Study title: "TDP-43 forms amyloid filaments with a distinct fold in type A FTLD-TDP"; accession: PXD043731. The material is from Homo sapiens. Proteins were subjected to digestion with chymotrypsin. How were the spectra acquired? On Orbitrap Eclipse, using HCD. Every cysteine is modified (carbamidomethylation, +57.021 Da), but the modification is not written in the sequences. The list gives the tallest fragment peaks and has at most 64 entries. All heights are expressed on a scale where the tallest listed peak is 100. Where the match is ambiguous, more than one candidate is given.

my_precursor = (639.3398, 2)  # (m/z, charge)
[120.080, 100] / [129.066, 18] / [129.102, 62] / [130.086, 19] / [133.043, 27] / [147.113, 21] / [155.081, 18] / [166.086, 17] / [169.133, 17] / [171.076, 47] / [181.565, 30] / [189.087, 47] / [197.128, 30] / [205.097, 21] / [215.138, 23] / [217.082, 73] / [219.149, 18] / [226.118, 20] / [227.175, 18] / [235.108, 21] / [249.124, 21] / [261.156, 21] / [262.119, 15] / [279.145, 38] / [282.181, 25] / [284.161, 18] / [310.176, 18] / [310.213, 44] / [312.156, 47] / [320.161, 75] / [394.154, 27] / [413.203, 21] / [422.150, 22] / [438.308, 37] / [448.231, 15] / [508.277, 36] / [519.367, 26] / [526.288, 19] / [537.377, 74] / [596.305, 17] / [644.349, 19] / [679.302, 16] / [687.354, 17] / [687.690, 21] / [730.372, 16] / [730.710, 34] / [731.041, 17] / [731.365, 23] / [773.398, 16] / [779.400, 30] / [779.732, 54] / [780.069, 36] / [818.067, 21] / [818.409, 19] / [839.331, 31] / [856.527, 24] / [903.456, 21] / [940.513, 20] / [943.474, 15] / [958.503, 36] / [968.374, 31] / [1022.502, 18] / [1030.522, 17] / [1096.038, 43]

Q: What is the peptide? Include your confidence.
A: {"FGGCPVIKVPGF": "99%"}

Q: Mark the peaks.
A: {"immonium F": 120.080, "y3": 320.161, "immonium C(cam)": 133.043, "a4": 394.154, "y8": 856.527, "b4": 422.150, "b2": 205.097, "b9-H2O": 940.513, "y1": 166.086, "b3": 262.119}

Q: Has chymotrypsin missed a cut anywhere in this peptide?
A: Missed sites: 1, after F1.